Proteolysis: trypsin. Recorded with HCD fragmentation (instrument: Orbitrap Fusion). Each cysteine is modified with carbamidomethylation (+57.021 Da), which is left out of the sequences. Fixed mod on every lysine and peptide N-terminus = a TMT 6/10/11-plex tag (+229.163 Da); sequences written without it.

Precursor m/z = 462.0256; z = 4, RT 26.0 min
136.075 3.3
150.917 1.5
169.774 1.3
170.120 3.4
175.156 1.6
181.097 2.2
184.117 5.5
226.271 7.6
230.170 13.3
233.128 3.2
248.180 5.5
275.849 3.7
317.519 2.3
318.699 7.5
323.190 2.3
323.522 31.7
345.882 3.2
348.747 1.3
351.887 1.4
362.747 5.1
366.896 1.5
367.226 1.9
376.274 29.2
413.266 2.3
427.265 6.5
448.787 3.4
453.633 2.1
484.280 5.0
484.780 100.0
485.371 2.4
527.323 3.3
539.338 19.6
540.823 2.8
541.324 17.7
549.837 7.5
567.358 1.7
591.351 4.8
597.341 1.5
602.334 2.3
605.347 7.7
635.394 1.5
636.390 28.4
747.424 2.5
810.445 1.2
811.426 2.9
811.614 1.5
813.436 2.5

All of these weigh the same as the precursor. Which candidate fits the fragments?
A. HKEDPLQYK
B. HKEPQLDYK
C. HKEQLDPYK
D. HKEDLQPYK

Candidate D, HKEDLQPYK.

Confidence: 0.99
Explained peaks: 136.08: imm(Y), 184.12: b1++, 230.17: intact tag, 318.70: y3++, 323.52: b4+++, 362.75: b2++, 367.23: b1, 376.27: y1, 427.27: b3++, 484.78: b4++, 539.34: y2, 541.32: b5++, 602.33: int KED, 605.35: b6++, 636.39: y3, 747.42: y4-NH3